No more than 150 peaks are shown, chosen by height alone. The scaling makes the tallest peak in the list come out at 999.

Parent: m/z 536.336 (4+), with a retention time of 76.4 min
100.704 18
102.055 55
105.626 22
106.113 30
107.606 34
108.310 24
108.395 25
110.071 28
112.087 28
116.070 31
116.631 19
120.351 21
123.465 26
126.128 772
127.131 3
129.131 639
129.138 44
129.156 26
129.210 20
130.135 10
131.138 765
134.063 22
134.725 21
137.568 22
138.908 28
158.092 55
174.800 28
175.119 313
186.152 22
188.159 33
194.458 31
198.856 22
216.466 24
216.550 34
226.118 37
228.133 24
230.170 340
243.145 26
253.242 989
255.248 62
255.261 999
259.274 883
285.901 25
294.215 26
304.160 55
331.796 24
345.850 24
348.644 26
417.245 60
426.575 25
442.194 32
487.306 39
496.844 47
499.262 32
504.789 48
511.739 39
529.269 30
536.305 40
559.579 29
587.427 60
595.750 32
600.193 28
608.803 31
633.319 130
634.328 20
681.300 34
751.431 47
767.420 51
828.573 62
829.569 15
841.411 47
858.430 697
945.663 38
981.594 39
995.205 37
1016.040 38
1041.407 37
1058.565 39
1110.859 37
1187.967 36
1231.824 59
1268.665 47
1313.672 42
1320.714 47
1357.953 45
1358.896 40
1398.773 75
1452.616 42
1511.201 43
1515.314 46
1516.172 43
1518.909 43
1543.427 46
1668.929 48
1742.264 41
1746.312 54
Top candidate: (+229.16)-K(+229.16)LQVK(+229.16)PQSELER (very high)
Elemental formula: C87[13C]12H171N22[15N]3O26; Theoretical neutral mass: 2141.3141 Da; Intensity explained: 44%; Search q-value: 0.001; Protein: Tektin (MGAL_10B039022, A0A8B6CY60); Protein positions: 395-406; Taxon: Mytilus galloprovincialis; Measured neutral mass: 2141.315 Da; Residues whose order the peaks leave open: L2-Q3, V4-K5, P6-Q7, S8-E9
Fragment ions: 102.055: immonium E, 112.087: immonium R-17, 126.128: reporter ion, 127.131: reporter ion, 129.131: reporter ion, 129.138: reporter ion, 130.135: reporter ion, 131.138: reporter ion, 158.092: y1-17, 175.119: y1, 230.170: intact tag, 294.215: b1^2, 304.160: y2, 417.245: y3, 442.194: internal-PQSE, 587.427: b1, 633.319: y5, 634.328: y5 M+1, 828.573: b3, 829.569: b3 M+1, 841.411: y7-17, 858.430: y7

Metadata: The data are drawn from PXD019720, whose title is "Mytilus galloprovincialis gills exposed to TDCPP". Sample from Mytilus galloprovincialis. Sample details: run type: fraction series; material: gills; mixed conditions: control, solvent control (acetone) and TDCPP 10 µg/L at 7 and 28 days; extract: high pH reversed-phase peptide fraction; fraction: fraction 7. The protein sample was treated with trypsin for digestion. Measured on LTQ Orbitrap Elite.